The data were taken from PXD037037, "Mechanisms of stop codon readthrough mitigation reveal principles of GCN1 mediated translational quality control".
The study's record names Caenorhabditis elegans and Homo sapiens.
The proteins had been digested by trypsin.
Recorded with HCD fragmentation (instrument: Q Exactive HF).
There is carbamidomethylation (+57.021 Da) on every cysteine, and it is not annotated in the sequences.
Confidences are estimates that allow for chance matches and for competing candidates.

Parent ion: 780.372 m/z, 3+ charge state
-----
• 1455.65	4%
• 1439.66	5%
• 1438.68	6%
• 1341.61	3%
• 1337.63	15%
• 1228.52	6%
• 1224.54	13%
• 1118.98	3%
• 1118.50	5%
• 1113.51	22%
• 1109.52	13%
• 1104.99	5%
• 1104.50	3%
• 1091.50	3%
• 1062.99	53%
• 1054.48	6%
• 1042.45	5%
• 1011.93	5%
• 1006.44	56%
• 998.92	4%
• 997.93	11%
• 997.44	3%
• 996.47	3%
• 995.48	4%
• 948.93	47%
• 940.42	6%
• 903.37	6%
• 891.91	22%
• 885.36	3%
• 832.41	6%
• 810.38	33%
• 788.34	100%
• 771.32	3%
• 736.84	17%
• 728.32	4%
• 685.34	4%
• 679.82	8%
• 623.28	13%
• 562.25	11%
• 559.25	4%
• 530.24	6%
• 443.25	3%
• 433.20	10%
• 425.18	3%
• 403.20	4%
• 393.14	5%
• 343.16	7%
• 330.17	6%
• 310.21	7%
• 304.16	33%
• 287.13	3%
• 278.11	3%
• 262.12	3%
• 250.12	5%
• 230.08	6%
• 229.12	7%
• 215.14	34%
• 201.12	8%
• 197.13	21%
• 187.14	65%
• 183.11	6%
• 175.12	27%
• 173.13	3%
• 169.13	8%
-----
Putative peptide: LTLDNYFNLWRDPEEEER - firm, 99%
Elemental formula: C104H151N27O35
Calculated monoisotopic mass: 2338.0866 Da
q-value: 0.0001
Protein match: Calsequestrin (csq-1, Q20203)
Taxon: Caenorhabditis elegans
Neutral mass: 2338.094 Da
Order not fixed by the main ion series: P13-E14
Ions assigned:
175.12  y_1
187.14  a_2
197.13  b_2-H2O
201.12  int(LD-CO)
215.14  b_2
229.12  int(LD)
230.08  int(DN)
250.12  int(NY-CO)
262.12  int(FN)
278.11  int(NY)
287.13  y_2-NH3
304.16  y_2
310.21  b_3-H2O
330.17  int(TLD)
343.16  int(LDN)
393.14  int(DNY)
425.18  int(NYF)
433.20  y_3
443.25  b_4
530.24  y_8^2+
562.25  y_4
623.28  y_9^2+
679.82  y_10^2+
728.32  y_11-NH3^2+
736.84  y_11^2+
771.32  y_6-NH3
788.34  y_6
810.38  y_12^2+
885.36  y_7-H2O
891.91  y_13^2+
903.37  y_7
940.42  y_14-NH3^2+
948.93  y_14^2+
997.44  y_15-H2O^2+
997.93  y_15-NH3^2+
1006.44  y_15^2+
1042.45  y_8-NH3
1054.48  y_16-NH3^2+
1062.99  y_16^2+
1104.50  y_17-H2O^2+
1104.99  y_17-NH3^2+
1113.51  y_17^2+
1228.52  y_9-NH3
1341.61  y_10-NH3
1455.65  y_11-NH3